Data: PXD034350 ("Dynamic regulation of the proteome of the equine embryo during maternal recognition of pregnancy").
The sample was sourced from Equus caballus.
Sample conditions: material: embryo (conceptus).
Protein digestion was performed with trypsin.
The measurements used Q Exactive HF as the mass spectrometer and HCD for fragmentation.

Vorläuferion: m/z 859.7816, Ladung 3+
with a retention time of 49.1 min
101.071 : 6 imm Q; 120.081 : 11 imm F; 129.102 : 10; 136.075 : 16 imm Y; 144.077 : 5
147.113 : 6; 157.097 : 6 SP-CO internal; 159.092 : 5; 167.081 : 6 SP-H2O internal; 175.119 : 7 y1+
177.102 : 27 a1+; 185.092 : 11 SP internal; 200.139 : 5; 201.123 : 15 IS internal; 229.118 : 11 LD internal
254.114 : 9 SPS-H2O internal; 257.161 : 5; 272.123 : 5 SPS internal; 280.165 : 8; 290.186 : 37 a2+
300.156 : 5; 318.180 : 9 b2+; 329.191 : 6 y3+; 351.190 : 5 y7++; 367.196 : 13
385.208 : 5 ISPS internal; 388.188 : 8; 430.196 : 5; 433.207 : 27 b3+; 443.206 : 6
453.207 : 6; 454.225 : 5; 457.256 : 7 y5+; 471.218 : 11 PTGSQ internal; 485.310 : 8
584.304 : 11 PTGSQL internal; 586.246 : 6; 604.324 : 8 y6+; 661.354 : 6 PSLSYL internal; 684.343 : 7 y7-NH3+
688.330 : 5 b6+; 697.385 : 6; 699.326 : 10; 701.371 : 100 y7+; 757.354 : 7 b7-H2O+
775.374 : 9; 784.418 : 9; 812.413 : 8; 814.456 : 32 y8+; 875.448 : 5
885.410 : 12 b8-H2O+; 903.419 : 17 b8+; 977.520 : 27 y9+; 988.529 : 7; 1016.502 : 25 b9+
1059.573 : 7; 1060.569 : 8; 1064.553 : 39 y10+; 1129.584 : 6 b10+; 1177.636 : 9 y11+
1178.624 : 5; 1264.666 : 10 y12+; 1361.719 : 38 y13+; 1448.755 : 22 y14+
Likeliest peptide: (cam)-FLDPTGSQLISPSLSYLPFGAGPR (about even) / FLD(cam)PTGSQLISPSLSYLPFGAGPR (less likely)
Positional isomers that this scan does not fully resolve.